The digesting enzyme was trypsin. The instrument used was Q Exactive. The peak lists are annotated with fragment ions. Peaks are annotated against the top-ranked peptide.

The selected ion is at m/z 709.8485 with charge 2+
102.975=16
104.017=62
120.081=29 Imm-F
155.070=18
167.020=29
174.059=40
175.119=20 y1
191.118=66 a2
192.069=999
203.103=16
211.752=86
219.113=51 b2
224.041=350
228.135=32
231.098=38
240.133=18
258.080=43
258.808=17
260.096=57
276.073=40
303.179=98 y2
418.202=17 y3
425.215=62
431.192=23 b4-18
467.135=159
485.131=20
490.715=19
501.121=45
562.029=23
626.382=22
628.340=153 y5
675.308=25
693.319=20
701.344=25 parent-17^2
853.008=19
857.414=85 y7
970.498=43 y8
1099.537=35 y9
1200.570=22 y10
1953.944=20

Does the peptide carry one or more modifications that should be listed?
Modifications to report: none.

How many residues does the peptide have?
12 residues in total.

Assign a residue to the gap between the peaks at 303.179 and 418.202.
Delta = 115.023; match: aspartate (D) (residue mass 115.027).

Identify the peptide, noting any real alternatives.
AFTELNDPIDQR
Certainty: 99%

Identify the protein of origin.
Lysine--tRNA ligase (lysS, P37477), residues 421 to 432.